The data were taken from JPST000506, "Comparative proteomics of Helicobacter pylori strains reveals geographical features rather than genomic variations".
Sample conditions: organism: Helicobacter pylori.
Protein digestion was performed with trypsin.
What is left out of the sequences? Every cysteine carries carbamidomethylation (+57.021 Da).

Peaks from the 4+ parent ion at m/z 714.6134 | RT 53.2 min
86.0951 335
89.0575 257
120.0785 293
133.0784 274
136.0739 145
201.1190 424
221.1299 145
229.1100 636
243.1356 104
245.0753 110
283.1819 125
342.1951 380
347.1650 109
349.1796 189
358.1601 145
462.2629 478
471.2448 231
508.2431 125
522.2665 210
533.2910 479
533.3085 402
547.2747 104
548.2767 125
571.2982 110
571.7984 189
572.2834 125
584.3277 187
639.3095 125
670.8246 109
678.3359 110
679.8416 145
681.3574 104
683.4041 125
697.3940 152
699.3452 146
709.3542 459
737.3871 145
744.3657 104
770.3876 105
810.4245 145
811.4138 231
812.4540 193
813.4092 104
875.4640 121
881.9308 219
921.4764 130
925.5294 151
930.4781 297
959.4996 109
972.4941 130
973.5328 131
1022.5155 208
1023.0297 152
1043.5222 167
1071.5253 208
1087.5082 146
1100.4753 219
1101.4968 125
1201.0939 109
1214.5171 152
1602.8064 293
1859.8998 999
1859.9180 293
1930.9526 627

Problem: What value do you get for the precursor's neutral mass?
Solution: Evaluating 4 × (m/z − 1.00728) gives 2854.424 Da.

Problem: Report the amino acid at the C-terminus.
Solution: Arginine, i.e. R.

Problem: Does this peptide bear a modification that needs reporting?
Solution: Negative.

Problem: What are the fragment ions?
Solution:
mz,ion
1859.90,y_16
1930.95,y_17
462.26,y_4
533.31,y_5
86.10,Imm-L/I
1602.81,y_14
471.24,internal LDIE
881.93,y_15++
1022.52,y_18++
812.45,b_7
349.18,y_3
925.53,b_8
1087.51,y_10-H2O
358.16,internal DIE
737.39,y_13++
972.49,y_9-H2O
683.40,b_6
875.46,y_8
1201.09,y_21++

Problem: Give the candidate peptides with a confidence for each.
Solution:
- DLLLDIEIAPCEIVRDDDNLALSSR, probability 0.99

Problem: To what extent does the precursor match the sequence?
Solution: Using the theoretical m/z of 714.6168, one obtains an error of -4.8 ppm.

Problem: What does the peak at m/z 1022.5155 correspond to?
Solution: The peak at m/z 1022.5155 belongs to y_18++, i.e. the last 18 residues (IAPCEIVRDDDNLALSSR), charge 2+.

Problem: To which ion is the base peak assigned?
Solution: The ion observed at m/z 1859.8998 is y_16. It represents the last 16 residues (PCEIVRDDDNLALSSR), charge 1+.